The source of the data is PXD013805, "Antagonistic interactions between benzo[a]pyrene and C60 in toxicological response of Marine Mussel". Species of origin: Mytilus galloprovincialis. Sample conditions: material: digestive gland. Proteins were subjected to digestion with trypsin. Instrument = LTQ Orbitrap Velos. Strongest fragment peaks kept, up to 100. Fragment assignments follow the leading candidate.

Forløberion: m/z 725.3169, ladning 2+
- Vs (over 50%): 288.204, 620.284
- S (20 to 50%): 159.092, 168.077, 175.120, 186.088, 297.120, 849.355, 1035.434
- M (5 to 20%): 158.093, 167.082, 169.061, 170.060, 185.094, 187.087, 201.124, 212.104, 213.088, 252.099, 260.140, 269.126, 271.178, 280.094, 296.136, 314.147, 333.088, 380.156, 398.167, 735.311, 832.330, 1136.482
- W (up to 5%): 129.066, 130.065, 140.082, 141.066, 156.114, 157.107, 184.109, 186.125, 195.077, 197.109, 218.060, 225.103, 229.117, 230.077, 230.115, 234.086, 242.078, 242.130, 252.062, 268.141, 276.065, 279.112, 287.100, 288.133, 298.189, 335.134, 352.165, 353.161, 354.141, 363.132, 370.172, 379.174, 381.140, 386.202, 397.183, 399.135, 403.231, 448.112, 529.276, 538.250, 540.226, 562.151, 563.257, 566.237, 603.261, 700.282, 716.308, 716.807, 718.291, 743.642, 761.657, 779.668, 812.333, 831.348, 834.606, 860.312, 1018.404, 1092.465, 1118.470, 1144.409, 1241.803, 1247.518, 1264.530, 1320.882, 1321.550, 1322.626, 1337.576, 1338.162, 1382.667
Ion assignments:
175.120  y1
288.204  y2
403.231  y3
563.257  y4
620.284  y5
735.311  y6
849.355  y7
1035.434  y8
1136.482  y9
1264.530  y10
186.088  b2
314.147  b3
157.107  y1-H2O
271.178  y2-NH3
386.202  y3-NH3
603.261  y5-NH3
718.291  y6-NH3
831.348  y7-H2O
832.330  y7-NH3
1018.404  y8-NH3
1118.470  y9-H2O
1247.518  y10-NH3
168.077  b2-H2O
169.061  b2-NH3
296.136  b3-H2O
297.120  b3-NH3
397.183  b4-H2O
398.167  b4-NH3
812.333  b7-H2O
1144.409  b10-H2O
158.093  a2
716.308  precursor-H2O²⁺
716.807  precursor-NH3²⁺
201.124  int(DL-CO)
212.104  int(QT-H2O)
218.060  int(GC[+57.0215])
229.117  int(DL)
230.077  int(ND)
230.115  int(QT)
260.140  int(TW-CO)
276.065  int(C[+57.0215]D)
287.100  int(NDG)
288.133  int(TW)
333.088  int(DGC[+57.0215])
448.112  int(DGC[+57.0215]D)
159.092  immonium W
Peptide candidates:
#1 QGQTWNDGC[+57.0215]DLR (confidence 99%)
PTMs: carbamidomethylation on C9
Chemical formula: C58H88N20O22S
Intensity explained: 76%
Backbone bonds with an ion: 10 of 11
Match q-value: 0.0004
Observed mass: 1448.619 Da